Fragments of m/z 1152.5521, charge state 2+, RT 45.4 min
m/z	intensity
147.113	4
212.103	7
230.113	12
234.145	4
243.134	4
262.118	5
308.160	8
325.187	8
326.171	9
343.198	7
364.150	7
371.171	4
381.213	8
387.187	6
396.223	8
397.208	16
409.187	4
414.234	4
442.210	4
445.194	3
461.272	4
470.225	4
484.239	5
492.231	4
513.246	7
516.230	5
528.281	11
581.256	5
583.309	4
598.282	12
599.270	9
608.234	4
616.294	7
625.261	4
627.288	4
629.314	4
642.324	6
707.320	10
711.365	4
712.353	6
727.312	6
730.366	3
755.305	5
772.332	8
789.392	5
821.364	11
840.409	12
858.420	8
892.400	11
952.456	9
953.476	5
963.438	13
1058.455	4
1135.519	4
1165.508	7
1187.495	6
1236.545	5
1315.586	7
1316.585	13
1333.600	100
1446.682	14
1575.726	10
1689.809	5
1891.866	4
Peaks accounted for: {"147.113": "y1", "492.231": "y4", "707.320": "y6", "821.364": "y7", "892.400": "y8", "963.438": "y9", "1165.508": "y10", "1236.545": "y11", "1333.600": "y12", "1446.682": "y13", "1575.726": "y14", "230.113": "b2", "343.198": "b3", "414.234": "b4", "616.294": "b6", "858.420": "b8", "387.187": "y3-H2O", "1315.586": "y12-H2O", "1316.585": "y12-NH3", "212.103": "b2-H2O", "325.187": "b3-H2O", "326.171": "b3-NH3", "396.223": "b4-H2O", "397.208": "b4-NH3", "484.239": "b5-NH3", "598.282": "b6-H2O", "599.270": "b6-NH3", "711.365": "b7-H2O", "712.353": "b7-NH3", "840.409": "b8-H2O", "243.134": "int. IE", "371.171": "int. PAW(+15.99)", "442.210": "int. PAW(+15.99)A", "445.194": "int. SDIE", "513.246": "int. PAW(+15.99)AA", "627.288": "int. PAW(+15.99)AAN"}
Potential peptides:
1. QTLASDIEIPAW(+15.99)AANSQSEEK, very likely, 90%
Chemical formula: C98H154N26O38; Intensity explained: 71%; Cleavages seen: 15 of 20; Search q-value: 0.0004; Observed mass: 2303.090 Da; Residues whose order the peaks leave open: Q1-T2, S5-D6, S16-Q17, S18-E20

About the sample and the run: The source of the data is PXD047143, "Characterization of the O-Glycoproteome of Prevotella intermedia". Sample origin: Prevotella intermedia ATCC 25611 = DSM 20706. Recorded for this sample: strain: ATCC 25611. The peptides result from digestion with trypsin. The instrument was Orbitrap Fusion Lumos.